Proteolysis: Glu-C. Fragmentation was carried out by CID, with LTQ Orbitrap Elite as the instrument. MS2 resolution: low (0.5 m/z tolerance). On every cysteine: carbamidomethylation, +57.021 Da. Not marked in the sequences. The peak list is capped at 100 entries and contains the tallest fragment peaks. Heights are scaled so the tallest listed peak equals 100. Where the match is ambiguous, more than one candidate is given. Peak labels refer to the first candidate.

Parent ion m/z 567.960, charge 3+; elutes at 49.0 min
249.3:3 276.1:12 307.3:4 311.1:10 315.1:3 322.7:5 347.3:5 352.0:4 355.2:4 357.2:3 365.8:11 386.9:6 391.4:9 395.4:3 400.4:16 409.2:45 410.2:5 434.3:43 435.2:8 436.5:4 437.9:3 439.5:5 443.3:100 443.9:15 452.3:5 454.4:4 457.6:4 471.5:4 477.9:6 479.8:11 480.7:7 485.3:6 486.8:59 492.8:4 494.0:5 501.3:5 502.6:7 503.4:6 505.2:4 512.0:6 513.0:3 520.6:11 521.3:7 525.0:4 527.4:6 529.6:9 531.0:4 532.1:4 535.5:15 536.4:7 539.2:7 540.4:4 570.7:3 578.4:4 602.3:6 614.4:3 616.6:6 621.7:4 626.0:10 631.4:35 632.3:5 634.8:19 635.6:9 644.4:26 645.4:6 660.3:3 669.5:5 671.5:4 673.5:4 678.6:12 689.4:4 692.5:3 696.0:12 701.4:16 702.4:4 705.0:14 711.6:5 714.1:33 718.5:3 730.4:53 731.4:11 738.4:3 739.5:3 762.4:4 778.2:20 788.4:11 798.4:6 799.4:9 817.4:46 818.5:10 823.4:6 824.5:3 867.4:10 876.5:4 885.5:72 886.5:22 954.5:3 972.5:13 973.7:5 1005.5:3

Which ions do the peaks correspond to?
y2 276.1; b3 315.1; y3 347.3; b7^2 365.8; b8-18^2 400.4; b8^2 409.2; y4 434.3; y4+i 435.2; y9^2 443.3; y10^2 486.8; b11^2 529.6; b13-18^2 626.0; b6 631.4; b6+i 632.3; b13^2 634.8; y6 644.4; y6+i 645.4; b14^2 678.6; y7 701.4; y7+i 702.4; b15-18^2 705.0; b15^2 714.1; b7 730.4; b7+i 731.4; y8 788.4; b8-18 799.4; b8 817.4; b8+i 818.5; y9-18 867.4; y9 885.5; y9+i 886.5; y10 972.5

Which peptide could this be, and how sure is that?
KADSTQVSPSGPISAKE
Conf.: almost certain, 99%